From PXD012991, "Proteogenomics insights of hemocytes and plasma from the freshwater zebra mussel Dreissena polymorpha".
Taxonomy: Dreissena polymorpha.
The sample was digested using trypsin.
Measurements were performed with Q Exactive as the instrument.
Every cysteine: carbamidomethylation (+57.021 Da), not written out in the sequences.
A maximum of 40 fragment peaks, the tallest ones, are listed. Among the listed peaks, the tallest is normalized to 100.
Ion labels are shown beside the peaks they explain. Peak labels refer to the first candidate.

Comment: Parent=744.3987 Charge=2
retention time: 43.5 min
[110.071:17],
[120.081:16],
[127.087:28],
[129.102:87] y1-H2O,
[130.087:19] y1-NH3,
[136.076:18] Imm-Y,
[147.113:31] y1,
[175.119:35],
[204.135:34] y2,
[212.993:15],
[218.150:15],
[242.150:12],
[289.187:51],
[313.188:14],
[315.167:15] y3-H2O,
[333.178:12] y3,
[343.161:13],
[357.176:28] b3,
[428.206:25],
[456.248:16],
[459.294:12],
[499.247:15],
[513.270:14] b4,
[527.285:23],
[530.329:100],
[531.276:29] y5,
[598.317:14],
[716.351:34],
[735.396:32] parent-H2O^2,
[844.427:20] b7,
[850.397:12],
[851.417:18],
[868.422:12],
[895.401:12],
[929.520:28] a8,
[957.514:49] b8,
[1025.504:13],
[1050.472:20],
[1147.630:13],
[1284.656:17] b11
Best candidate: [+42.0106]-LSNRPAYLPTEGK (confidence 85%) / other (confidence 15%)
Modifications: acetylation on the N-terminus | Elemental formula: C66H106N18O21 | Precursor mass error: +3.3 ppm | Bonds covered: 7 of 12 | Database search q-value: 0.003 | Measured neutral mass: 1486.783 Da | Order not shown by the fragments: L1-N3, P5-Y7, P9-T10